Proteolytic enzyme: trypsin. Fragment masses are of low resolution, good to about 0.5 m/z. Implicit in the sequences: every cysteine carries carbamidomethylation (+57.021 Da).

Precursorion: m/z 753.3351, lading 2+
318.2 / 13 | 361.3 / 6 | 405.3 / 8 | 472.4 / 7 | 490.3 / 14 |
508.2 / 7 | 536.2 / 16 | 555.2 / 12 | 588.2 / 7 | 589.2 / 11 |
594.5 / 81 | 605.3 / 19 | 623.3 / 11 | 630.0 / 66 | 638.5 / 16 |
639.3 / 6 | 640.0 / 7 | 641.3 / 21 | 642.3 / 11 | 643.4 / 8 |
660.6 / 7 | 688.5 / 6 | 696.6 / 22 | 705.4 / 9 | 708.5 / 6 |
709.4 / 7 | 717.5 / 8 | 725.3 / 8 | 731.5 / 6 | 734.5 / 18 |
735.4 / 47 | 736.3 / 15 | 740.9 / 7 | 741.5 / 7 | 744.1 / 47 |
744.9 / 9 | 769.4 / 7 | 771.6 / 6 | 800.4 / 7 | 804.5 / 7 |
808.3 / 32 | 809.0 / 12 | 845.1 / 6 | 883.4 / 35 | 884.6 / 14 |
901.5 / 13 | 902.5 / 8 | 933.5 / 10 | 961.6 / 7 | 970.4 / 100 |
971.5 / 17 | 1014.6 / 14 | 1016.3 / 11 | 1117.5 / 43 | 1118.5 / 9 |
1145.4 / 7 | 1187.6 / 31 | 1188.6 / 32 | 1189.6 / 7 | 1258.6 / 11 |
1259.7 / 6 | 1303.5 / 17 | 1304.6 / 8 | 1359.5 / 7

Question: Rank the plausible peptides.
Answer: AMDAFSMFDETIK, 99%

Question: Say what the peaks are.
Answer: 318.2 -> b3 | 361.3 -> y3 | 472.4 -> y4-18 | 490.3 -> y4 | 508.2 -> a5 | 536.2 -> b5 | 588.2 -> y5-17 | 605.3 -> y5 | 623.3 -> b6 | 735.4 -> y6-17 | 736.3 -> y6-17 isotope | 744.1 -> p-18(2+) | 883.4 -> y7 | 884.6 -> y7 isotope | 901.5 -> b8 | 902.5 -> b8 isotope | 970.4 -> y8 | 971.5 -> y8 isotope | 1016.3 -> b9 | 1117.5 -> y9 | 1118.5 -> y9 isotope | 1145.4 -> b10 | 1188.6 -> y10 | 1189.6 -> y10 isotope | 1303.5 -> y11 | 1304.6 -> y11 isotope | 1359.5 -> b12

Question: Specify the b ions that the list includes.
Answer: b3, b5, b6, b8, b9, b10 and b12.